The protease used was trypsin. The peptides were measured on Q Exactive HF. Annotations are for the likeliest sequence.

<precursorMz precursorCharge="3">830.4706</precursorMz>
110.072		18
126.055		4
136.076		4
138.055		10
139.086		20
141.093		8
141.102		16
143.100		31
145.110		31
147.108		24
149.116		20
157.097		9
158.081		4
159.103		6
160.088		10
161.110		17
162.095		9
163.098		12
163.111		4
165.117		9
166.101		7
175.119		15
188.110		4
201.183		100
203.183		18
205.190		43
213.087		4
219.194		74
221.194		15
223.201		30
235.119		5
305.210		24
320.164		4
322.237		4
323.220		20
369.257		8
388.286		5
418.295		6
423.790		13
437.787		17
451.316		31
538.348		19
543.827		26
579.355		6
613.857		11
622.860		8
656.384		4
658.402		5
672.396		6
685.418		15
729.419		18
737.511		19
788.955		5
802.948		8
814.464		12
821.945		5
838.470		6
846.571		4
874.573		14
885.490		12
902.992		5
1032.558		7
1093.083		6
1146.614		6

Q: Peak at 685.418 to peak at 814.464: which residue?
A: A difference of 129.046 is observed; it matches glutamate (E), residue mass 129.043.

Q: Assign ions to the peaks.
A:
y1	451.316
y2	538.348
y3	685.418
y4	814.464
y5	885.490
y6	1032.558
y7	1146.614
b1	737.511
b1++	369.257
b2	874.573
b2++	437.787
b4++	543.827
b5++	579.355
b6++	622.860
b7++	672.396
b8++	729.419
b9++	802.948
b10++	838.470
b11++	902.992
b6-H2O++	613.857
a2	846.571
Imm-H	110.072
cleaved tag	305.210

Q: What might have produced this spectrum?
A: (+304.21)-K(+304.21)HPDASVNFAEFSK(+304.21)
Estimated confidence: 0.99

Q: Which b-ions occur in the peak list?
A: b1, b2, b4, b5, b6, b7, b8, b9, b10 and b11.